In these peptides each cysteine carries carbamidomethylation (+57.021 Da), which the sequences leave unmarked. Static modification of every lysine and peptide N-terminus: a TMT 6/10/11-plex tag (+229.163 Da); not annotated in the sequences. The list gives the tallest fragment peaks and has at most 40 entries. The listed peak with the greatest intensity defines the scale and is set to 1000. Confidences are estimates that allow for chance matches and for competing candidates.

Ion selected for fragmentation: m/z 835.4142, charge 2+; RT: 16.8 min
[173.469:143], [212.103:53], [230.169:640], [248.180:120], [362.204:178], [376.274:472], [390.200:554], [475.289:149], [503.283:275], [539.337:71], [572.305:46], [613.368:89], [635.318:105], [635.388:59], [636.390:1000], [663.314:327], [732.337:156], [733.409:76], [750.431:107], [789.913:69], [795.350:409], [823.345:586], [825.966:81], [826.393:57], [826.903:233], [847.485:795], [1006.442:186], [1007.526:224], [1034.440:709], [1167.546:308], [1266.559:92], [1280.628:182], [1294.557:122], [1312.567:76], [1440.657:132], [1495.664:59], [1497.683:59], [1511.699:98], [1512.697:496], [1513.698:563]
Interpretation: CICCPNPYK, high, 99%
Mods: only the fixed ones
Monoisotopic mass: 1668.8192 Da
Backbone bonds with an ion: 8 of 8
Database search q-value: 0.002
Species: Chaetomium thermophilum
Peptide ends: one end was not made by the enzyme
Order not fixed by the main ion series: none
Peaks accounted for: int PN = 212.103, tag ion = 230.169, a1+ = 362.204, y1+ = 376.274, b1+ = 390.200, a2+ = 475.289, b2+ = 503.283, y2+ = 539.337, a3+ = 635.318, y3+ = 636.390, b3+ = 663.314, y4-NH3+ = 733.409, y4+ = 750.431, a4+ = 795.350, b4+ = 823.345, precursor-NH3++ = 826.903, y5+ = 847.485, a6+ = 1006.442, b6+ = 1034.440, y7+ = 1167.546, a8+ = 1266.559, y8+ = 1280.628, b8+ = 1294.557

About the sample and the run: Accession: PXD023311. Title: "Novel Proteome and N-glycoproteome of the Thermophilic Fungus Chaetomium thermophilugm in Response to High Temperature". In terms of species, the sample is from Thermochaetoides thermophila. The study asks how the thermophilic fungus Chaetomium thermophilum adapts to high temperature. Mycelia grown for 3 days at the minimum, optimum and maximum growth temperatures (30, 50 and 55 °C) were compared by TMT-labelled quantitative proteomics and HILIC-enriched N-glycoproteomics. Experimental condition: strain: CGMCC 3.17990; material: mycelium; medium: CCM medium; time: 3 days growth; temperature: 30, 50 and 55 °C mixed in one TMT set; fraction: 17. The peptides come from proteins digested with trypsin. The spectra come from Q Exactive Plus, and fragmentation was by HCD.